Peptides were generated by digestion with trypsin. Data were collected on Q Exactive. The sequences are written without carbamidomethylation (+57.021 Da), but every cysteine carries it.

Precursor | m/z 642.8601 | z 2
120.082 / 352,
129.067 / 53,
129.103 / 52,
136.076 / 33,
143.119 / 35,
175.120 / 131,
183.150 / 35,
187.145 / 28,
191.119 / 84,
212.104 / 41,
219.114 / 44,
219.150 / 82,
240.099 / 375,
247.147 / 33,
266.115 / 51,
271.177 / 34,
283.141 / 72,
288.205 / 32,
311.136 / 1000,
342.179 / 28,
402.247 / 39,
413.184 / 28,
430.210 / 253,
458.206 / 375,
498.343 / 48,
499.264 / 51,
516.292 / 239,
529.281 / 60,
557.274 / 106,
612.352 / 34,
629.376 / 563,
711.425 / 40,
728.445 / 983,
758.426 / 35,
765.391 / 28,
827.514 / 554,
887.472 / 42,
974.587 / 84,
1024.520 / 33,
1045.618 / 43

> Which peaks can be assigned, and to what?
- b3, 311.136
- y6, 728.445
- y5, 629.376
- y7, 827.514
- b4, 458.206
- b2, 240.099
- F immonium, 120.082
- a4, 430.210
- y4, 516.292
- y1, 175.120
- b5, 557.274
- y8, 974.587
- int AF-CO, 191.119
- int FV-CO, 219.150
- a3, 283.141
- a5, 529.281
- y4-NH3, 499.264
- int AF, 219.114
- y9, 1045.618
- a2, 212.104
- y6-NH3, 711.425
- y3, 402.247
- y5-NH3, 612.352
- y2-NH3, 271.177
- int FV, 247.147
- y2, 288.205
- int INN, 342.179

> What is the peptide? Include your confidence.
[-17.0265]-QQAFVVINNLR
How sure: secure

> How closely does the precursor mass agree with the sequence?
m/z calculated: 642.8566. Resulting error: +5.5 ppm.

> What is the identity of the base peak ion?
The peak at m/z 311.136 is the ion b3, which here means the first 3 residues (QQA), charge 1+.